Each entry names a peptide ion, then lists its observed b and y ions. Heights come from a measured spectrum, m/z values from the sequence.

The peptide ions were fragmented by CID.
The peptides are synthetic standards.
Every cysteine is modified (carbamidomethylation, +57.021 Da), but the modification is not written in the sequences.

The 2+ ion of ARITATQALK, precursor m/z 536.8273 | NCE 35
228.15 7 b2
260.20 18 y2
307.68 3 b6^2+
316.19 1 y6^2+
331.23 14 y3
341.23 2 b3
366.72 2 y7^2+
371.71 15 b7^2+
407.23 27 b8^2+
423.26 2 y8^2+
442.28 7 b4
459.29 3 y4
463.77 2 b9^2+
501.31 2 y9^2+
513.31 9 b5
560.34 5 y5
614.36 9 b6
631.38 6 y6
732.43 10 y7
742.42 33 b7
813.46 100 b8
845.51 21 y8
926.54 89 b9

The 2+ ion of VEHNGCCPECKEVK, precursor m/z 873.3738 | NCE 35
366.18 9 b3
375.22 3 y3
480.22 8 b4
503.32 8 y4
537.24 2 b5
622.22 2 b10^2+
663.35 24 y5
686.27 5 b11^2+
690.79 14 y11^2+
697.27 10 b6
750.79 69 b12^2+
759.32 100 y12^2+
792.39 7 y6
800.32 65 b13^2+
823.84 4 y13^2+
857.30 25 b7
889.44 27 y7
1049.48 16 y8
1083.40 15 b9
1209.51 6 y9
1243.43 7 b10
1266.53 30 y10
1371.52 11 b11
1380.57 18 y11
1500.57 5 b12
1599.63 4 b13

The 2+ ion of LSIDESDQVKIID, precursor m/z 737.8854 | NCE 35
247.13 6 y2
314.21 1 b3
358.22 2 y6^2+
360.21 3 y3
429.23 4 b4
459.25 2 y8^2+
488.31 23 y4
523.77 1 y9^2+
558.28 18 b5
581.29 3 y10^2+
587.38 10 y5
614.82 100 b11^2+
637.83 6 y11^2+
645.31 5 b6
671.37 83 b12^2+
681.34 16 y12^2+
715.43 47 y6
760.34 3 b7
830.46 6 y7
888.39 6 b8
917.49 9 y8
987.46 24 b9
1046.54 6 y9
1115.56 25 b10
1161.56 6 y10
1228.64 63 b11
1274.65 2 y11

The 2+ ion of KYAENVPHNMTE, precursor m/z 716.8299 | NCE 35
249.11 6 y2
292.17 3 b2
363.20 5 b3
364.66 2 y6^2+
380.15 3 y3
414.19 6 y7^2+
470.24 6 b8^2+
471.21 3 y8^2+
492.25 5 b4
494.19 10 y4
527.26 57 b9^2+
535.73 3 y9^2+
571.25 8 y10^2+
592.78 64 b10^2+
606.29 1 b5
631.25 9 y5
643.30 83 b11^2+
652.78 9 y11^2+
705.36 100 b6
728.30 92 y6
802.41 7 b7
827.37 10 y7
939.47 31 b8
941.41 19 y8
1053.51 14 b9
1070.46 9 y9
1141.49 17 y10
1184.55 5 b10
1285.60 2 b11
1304.56 19 y11

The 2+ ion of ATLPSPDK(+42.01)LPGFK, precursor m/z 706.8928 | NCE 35
448.26 11 y4
470.26 1 b5
472.27 6 y8^2+
561.34 1 y5
564.31 100 y10^2+
620.85 23 y11^2+
731.45 1 y6
943.52 10 y8
965.53 7 b9
1030.56 3 y9
1127.61 19 y10
1266.67 1 b12

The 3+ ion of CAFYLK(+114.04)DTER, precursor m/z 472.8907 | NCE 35
175.12 6 y1
232.08 9 b2
260.62 3 y4^2+
304.16 8 y2
379.14 18 b3
381.69 71 y5^2+
405.21 26 y3
438.23 22 y6^2+
449.22 18 b6^2+
506.73 9 b7^2+
520.24 100 y4
542.21 17 b4
557.26 5 b8^2+
593.30 68 y8^2+
621.78 2 b9^2+
628.82 10 y9^2+
655.29 29 b5
762.37 11 y5
875.46 2 y6